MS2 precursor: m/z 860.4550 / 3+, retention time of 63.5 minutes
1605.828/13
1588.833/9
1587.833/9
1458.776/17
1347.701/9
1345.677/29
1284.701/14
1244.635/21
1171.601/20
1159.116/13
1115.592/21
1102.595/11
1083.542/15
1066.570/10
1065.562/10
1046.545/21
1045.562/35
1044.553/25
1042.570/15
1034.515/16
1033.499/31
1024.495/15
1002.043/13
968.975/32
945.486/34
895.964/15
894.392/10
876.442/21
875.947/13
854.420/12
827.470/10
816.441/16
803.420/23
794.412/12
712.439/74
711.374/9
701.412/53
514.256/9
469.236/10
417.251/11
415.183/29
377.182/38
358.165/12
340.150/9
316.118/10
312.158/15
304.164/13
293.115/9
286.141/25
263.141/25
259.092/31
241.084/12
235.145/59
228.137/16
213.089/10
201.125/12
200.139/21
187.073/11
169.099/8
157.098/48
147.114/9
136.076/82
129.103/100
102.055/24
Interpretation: STGRVLGSVESGNSATISEKTASVNK - 0.30
Precursor neutral mass: 2578.343 Da
Labelled peaks: 147.114 y1, 1244.635 b13, 129.103 y1-H2O, 945.486 y9-H2O, 1159.116 y23-NH3++, 102.055 immonium E

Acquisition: Material from Saccharomyces cerevisiae was analysed. The sample: material: mitochondria; genotype: wild type; method: Orbitrap Exploris 480, DDA positive mode. Enzymatic digestion was performed using trypsin. Precursor fragmentation: HCD.